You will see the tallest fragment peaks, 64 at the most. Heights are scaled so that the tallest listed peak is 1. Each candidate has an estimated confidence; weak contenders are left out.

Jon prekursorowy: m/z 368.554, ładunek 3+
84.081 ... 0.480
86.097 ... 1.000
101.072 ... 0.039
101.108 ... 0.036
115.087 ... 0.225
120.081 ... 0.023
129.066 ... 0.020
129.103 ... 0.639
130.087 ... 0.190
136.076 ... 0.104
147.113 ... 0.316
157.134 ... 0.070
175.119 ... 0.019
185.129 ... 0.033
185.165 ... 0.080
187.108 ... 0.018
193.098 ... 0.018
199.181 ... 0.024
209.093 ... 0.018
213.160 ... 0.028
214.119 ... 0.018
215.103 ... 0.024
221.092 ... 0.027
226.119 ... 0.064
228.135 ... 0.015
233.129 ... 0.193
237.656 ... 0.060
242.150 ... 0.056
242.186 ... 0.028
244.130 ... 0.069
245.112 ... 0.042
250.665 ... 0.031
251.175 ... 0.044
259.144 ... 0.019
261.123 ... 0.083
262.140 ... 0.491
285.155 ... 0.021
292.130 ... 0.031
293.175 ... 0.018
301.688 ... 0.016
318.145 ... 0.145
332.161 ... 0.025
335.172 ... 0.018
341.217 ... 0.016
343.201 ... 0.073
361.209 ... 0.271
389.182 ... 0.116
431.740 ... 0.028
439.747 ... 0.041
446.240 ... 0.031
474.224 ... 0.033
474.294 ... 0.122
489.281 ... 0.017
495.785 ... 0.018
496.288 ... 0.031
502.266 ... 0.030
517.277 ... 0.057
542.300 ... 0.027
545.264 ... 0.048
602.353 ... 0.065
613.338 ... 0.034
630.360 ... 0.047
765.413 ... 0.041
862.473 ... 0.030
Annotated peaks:
imm. K-NH3 84.08
imm. L/I 86.10
int(GA-CO) 101.07
imm. K 101.11
int(GA) 129.07
y1-H2O+ 129.10
y1-NH3+ 130.09
imm. Y 136.08
y1+ 147.11
int(AL-CO) 157.13
int(AL) 185.13
int(LV-CO) 185.17
int(VD-CO) 187.11
int(YG-CO) 193.10
int(LV) 213.16
int(VD) 215.10
int(YG) 221.09
int(PY-CO) 233.13
int(GAL) 242.15
b2+ 242.19
y2-H2O+ 244.13
y2-NH3+ 245.11
int(PY) 261.12
y2+ 262.14
int(YGA) 292.13
int(PYG) 318.15
int(GALV) 341.22
y3-H2O+ 343.20
y3+ 361.21
int(PYGA) 389.18
y8++ 431.74
int(KPYG) 446.24
y4+ 474.29
y9++ 495.79
int(PYGAL) 502.27
b5-NH3+ 542.30
y6+ 602.35
b6-NH3+ 613.34
b6+ 630.36
y7+ 765.41
y8+ 862.47
Assignment: LKPYGALVDK 0.99
PTMs: none
Elemental formula: C52H86N12O14
Matched intensity: 85%
Order taken from the database: G5-A6

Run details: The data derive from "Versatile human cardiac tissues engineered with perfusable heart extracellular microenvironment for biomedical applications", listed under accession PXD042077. Sample origin: Sus scrofa domesticus. Conditions of this sample: material: decellularized heart extracellular matrix hydrogel. Peptides were produced with trypsin as the protease. The mass spectrometer used was Q Exactive HF, with HCD as the fragmentation method.